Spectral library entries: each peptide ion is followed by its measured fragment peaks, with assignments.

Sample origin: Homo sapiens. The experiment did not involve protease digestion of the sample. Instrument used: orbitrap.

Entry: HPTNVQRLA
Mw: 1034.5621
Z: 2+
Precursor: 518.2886
peaks:
  110.071: 100  # imm H
  112.087: 4  # imm R-NH3
  115.087: 4
  129.102: 32
  130.086: 3
  136.076: 33
  138.066: 4
  143.118: 9
  147.113: 3
  149.045: 4
  171.113: 9  # internal-PT-CO
  173.128: 5
  182.081: 3
  184.073: 3
  185.165: 4
  197.103: 7
  199.108: 4  # internal-PT
  214.130: 3
  216.098: 4  # internal-TN
  227.033: 4
  235.119: 65  # b2
  261.155: 4
  274.130: 4
  281.052: 3
  299.062: 13
  305.161: 9
  311.145: 6
  313.150: 4  # internal-PTN
  325.209: 3
  333.103: 6
  336.179: 5
  344.976: 5
  353.204: 4
  359.240: 4  # y3
  363.177: 3
  371.215: 34
  412.218: 3  # internal-PTNV
  433.290: 5
  444.235: 3
  447.210: 3
  483.245: 5
  487.298: 7  # y4
  490.289: 2
  501.257: 4
  515.875: 4
  586.369: 6  # y5
  679.354: 3
  696.378: 5  # internal-PTNVQR
  700.410: 27  # y6
  759.964: 4
  783.447: 21  # y7-H2O
  801.457: 50  # y7
  811.443: 8
  818.449: 12
  827.473: 4
  863.466: 2
  864.467: 7
  880.500: 4  # y8-H2O
  881.489: 4  # y8-NH3
  898.510: 82  # y8
  906.428: 5
  917.524: 8
  1017.558: 5
  1473.905: 5
Estimated probability: 99%

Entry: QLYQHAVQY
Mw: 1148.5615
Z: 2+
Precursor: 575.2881
peaks:
  110.071: 62  # imm H
  120.081: 7
  129.066: 15
  129.102: 26
  133.086: 7
  136.076: 100  # imm Y
  141.066: 7
  143.118: 7
  165.055: 20
  169.133: 7
  182.081: 55  # y1
  196.144: 19
  197.128: 50
  203.081: 9
  209.103: 26  # internal-HA
  214.155: 36  # a2
  224.139: 13  # b2-H2O
  225.123: 5  # b2-NH3
  242.150: 8  # b2
  247.108: 35
  266.125: 9  # internal-QH
  280.177: 6
  290.162: 10
  292.129: 61  # y2-H2O
  293.113: 43  # y2-NH3
  308.172: 9  # internal-HAV
  310.140: 5  # y2
  320.136: 9
  335.669: 7  # b5 2+
  337.162: 13  # internal-QHA
  348.184: 6
  365.157: 8
  387.203: 7  # b3-H2O
  388.186: 6  # b3-NH3
  391.208: 9
  405.213: 6  # b3
  419.204: 5
  429.188: 25  # internal-YQH
  436.230: 10  # internal-QHAV
  497.189: 8
  500.225: 25  # internal-YQHA
  515.261: 30  # b4-H2O
  571.297: 16
  599.294: 16
  613.310: 5
  624.327: 49
  625.308: 33
  652.320: 99  # b5-H2O
  653.302: 79  # b5-NH3
  695.362: 6
  696.346: 14
  713.374: 8  # a6
  723.357: 86  # b6-H2O
  724.341: 75  # b6-NH3
  727.352: 7
  741.370: 9  # b6
  794.430: 10
  795.415: 8
  822.426: 10  # b7-H2O
  823.412: 29  # b7-NH3
  840.438: 7  # b7
  921.560: 12
  1020.630: 11
  1179.404: 7
Estimated probability: 99%

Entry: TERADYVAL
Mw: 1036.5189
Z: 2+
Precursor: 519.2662
peaks:
  110.071: 31
  118.086: 6
  120.081: 25
  129.102: 11
  132.102: 42  # y1
  136.076: 32  # imm Y
  143.118: 4
  147.113: 5
  157.134: 12
  167.055: 6
  173.128: 24
  183.113: 7
  187.144: 5
  197.129: 4
  199.180: 9
  201.123: 12
  203.080: 11
  203.103: 8  # a2
  203.139: 23  # y2
  215.139: 24
  219.134: 5
  223.156: 5
  227.031: 5
  231.098: 13  # b2
  243.134: 11
  249.160: 6
  251.151: 5
  253.094: 5
  255.206: 13
  258.145: 8
  276.156: 5
  281.052: 6
  299.062: 22
  318.145: 12
  336.156: 6
  344.976: 8
  346.124: 4
  354.669: 10
  358.198: 6
  370.172: 11  # b3-NH3
  371.167: 5
  387.201: 5  # b3
  389.238: 12
  404.203: 4
  415.037: 5
  419.192: 4
  436.231: 6
  449.239: 10
  502.323: 6
  550.286: 4
  573.262: 100  # b5
  695.375: 4
  706.328: 5
  708.331: 13  # a6
  719.301: 4  # b6-NH3
  736.325: 99  # b6
  794.424: 4
  807.400: 48  # a7
  835.395: 27  # b7
  837.469: 11
  878.436: 14  # a8
  906.435: 12  # b8
  923.505: 14
  1036.589: 8
Estimated probability: 99%

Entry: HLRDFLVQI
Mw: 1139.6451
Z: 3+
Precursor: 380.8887
peaks:
  110.071: 12  # imm H
  115.075: 1
  120.081: 7  # imm F
  129.066: 6
  131.070: 1
  132.102: 12  # y1
  178.134: 1
  197.128: 15
  203.081: 1
  223.155: 2  # a2
  225.650: 2
  242.150: 2  # y2-H2O
  243.134: 6  # y2-NH3
  251.150: 2  # b2
  271.144: 2
  321.132: 1
  334.685: 1
  342.902: 2
  343.236: 3
  345.169: 1
  363.142: 1
  363.178: 3
  449.766: 1
  504.292: 2
  505.252: 2  # b4-NH3
  522.278: 45  # b4
  532.288: 1  # internal-LRDF
  549.315: 1
  590.341: 1
  617.377: 4
  641.351: 30  # a5
  645.371: 2
  652.321: 2  # b5-NH3
  668.362: 2
  669.346: 70  # b5
  716.443: 1
  754.435: 100  # a6
  760.184: 2
  761.437: 5
  761.542: 1
  765.404: 2  # b6-NH3
  782.430: 73  # b6
  853.504: 16  # a7
  881.499: 8  # b7
  913.604: 4
  922.630: 2
  1179.504: 1
Estimated probability: 99%

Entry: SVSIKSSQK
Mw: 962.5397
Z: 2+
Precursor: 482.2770
peaks:
  110.071: 57
  112.051: 7
  114.092: 7
  120.081: 6
  129.066: 21
  129.102: 93  # y1-H2O
  130.086: 33  # y1-NH3
  131.081: 6
  136.062: 23
  136.076: 12
  147.076: 38
  147.113: 30  # y1
  152.057: 9
  157.061: 12
  159.076: 10
  159.113: 100  # a2
  173.129: 14
  175.071: 17
  175.108: 7
  184.073: 63
  185.092: 8
  187.108: 19  # b2
  216.098: 9
  226.155: 8
  229.166: 10
  237.135: 19
  240.134: 11
  244.093: 16
  244.166: 11
  256.130: 7  # b3-H2O
  258.145: 12  # y2-NH3
  266.162: 20
  270.897: 11
  274.140: 8  # b3
  284.172: 32
  309.155: 10
  311.146: 15
  315.130: 7
  322.187: 7
  342.163: 9
  356.184: 6
  364.883: 17
  383.241: 11
  409.220: 18  # b8 2+
  449.236: 11  # y4
  451.157: 10
  455.188: 8
  501.294: 8
  508.288: 9
  520.299: 20
  528.326: 14
  577.330: 11  # y5
  578.334: 22
  583.283: 8
  633.384: 10
  647.297: 8
  685.268: 6
  704.422: 11
  777.446: 7  # y7
  778.450: 56
  791.454: 18
  964.523: 26
  1333.773: 13
  1350.797: 40
Estimated probability: 99%

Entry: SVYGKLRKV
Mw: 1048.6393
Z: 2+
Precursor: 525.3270
peaks:
  110.071: 3
  114.091: 3
  120.081: 6
  129.102: 18
  130.086: 1
  136.076: 44  # imm Y
  147.113: 3
  159.113: 57  # a2
  165.055: 1
  173.128: 1
  176.107: 1
  182.081: 3
  186.124: 3  # internal-GK
  187.108: 11  # b2
  221.092: 1  # internal-YG
  235.144: 1
  240.134: 1
  244.129: 2
  244.166: 2
  246.181: 1  # y2
  248.160: 2
  309.095: 3
  313.721: 1  # y5-NH3 2+
  322.234: 1  # y5 2+
  398.252: 1
  398.287: 1  # internal-KLR
  402.282: 2  # y3
  409.765: 1
  423.763: 3  # y7-NH3 2+
  443.277: 1
  455.309: 2  # internal-GKLR
  462.270: 2  # internal-YGKL
  475.792: 2
  498.340: 1  # y4-NH3
  515.366: 12  # y4
  545.307: 2
  583.404: 5
  601.346: 2
  601.414: 2
  610.404: 2
  618.372: 3
  636.379: 1
  642.320: 1
  643.460: 9  # y5
  683.456: 3  # y6-NH3
  700.482: 62  # y6
  711.469: 1
  729.355: 1
  729.441: 1
  739.465: 2
  746.466: 7
  764.477: 14
  801.340: 4
  840.420: 1
  846.521: 5  # y7-NH3
  862.389: 1
  863.545: 100  # y7
  1049.643: 4  # precursor
Estimated probability: 99%